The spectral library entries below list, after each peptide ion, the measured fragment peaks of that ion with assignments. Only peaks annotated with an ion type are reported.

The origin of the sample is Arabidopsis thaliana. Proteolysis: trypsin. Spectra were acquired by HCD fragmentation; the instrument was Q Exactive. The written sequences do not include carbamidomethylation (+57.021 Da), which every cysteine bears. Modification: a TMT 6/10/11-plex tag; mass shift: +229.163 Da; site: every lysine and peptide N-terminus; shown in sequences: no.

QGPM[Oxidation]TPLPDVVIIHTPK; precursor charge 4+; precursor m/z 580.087
110.071	33	Imm-H
183.148	20	internal PL-CO
185.092	5	internal PD-CO
211.144	6	internal PL
213.086	29	internal PD
230.169	31	tag ion
251.150	4	internal IH
312.154	45	internal PDV
314.170	5	internal DVV
347.214	10	y4-H2O++
356.221	5	y4++
358.230	9	b1
376.274	30	y1
411.222	34	internal PDVV
415.249	68	b2
473.327	100	y2
524.305	21	internal PDVVI
556.363	5	y3-H2O
574.374	27	y3
595.344	9	b4-CH4SO
621.360	5	internal PLPDVV
637.385	5	internal PDVVII
659.332	19	b4
674.407	12	y10++
693.421	15	y4-H2O
696.388	9	b5-CH4SO
711.433	27	y4
732.394	5	a5
742.367	7	b5-H2O
760.380	17	b5
824.516	18	y5
937.602	8	y6
Confidence in the match: very high

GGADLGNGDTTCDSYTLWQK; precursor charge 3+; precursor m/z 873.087
133.043	17	Imm-C(cam)
136.075	44	Imm-Y
230.169	81	tag ion
376.273	96	y1
487.306	30	y2-NH3
504.331	100	y2
530.273	77	b4
643.361	32	b5
690.405	68	y3
700.379	32	b6
803.489	18	y4
814.426	30	b7
904.540	34	y5
986.481	40	b9
987.470	30	b9 isotope
1188.591	20	b11
Confidence in the match: very high

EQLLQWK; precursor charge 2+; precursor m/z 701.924
159.090	6	Imm-W
230.169	100	tag ion
331.216	10	a1
359.210	28	b1
376.274	43	y1
459.273	8	a2
487.267	29	b2
562.353	24	y2
563.348	8	y2 isotope
572.361	11	a3
600.352	30	b3
685.433	5	a4
690.409	18	y3
692.917	5	precursor-H2O++
693.411	11	precursor-NH3++
713.435	27	b4
803.496	16	y4
813.495	7	a5
841.493	29	b5
842.486	8	b5 isotope
916.580	6	y5
Confidence in the match: very high

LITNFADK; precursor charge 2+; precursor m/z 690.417
120.080	15	Imm-F
230.169	100	tag ion
315.258	15	a1
343.252	31	b1
376.274	51	y1
428.346	4	a2
456.338	11	b2
491.302	8	y2
544.325	11	y3-H2O
557.388	7	b3
562.334	12	y3
643.436	4	a4
671.429	10	b4
681.411	4	precursor-H2O++
681.897	5	precursor-NH3++
709.401	4	y4
818.496	4	b5
823.450	6	y5
924.490	15	y6
1004.558	12	b7
1037.577	13	y7
Confidence in the match: very high

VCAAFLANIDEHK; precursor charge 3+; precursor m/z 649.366
110.073	34	Imm-H
120.082	100	Imm-F
133.045	8	Imm-C(cam)
230.173	79	tag ion
257.174	17	y2++
312.692	17	y3-H2O++
329.244	8	b1
376.280	77	y1
379.210	7	y4++
489.281	7	b2
513.340	34	y2
560.314	16	b3
624.380	7	y3-H2O
631.354	80	b4
642.391	18	y3
750.425	6	a5
757.414	34	y4
778.420	80	b5
870.513	6	y5
891.503	23	b6
962.547	18	b7
1076.592	11	b8
1077.595	12	b8 isotope
Confidence in the match: very high

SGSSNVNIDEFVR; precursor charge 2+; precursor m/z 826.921
120.081	36	Imm-F
158.093	19	y1-NH3
175.118	98	y1
230.169	100	tag ion
317.201	28	b1
346.139	18	internal GSSN
550.295	71	y4
662.330	53	b5
761.394	18	b6
875.427	35	b7
876.439	38	b7 isotope
877.458	25	b7 2nd isotope
1105.550	32	y9
Confidence in the match: very high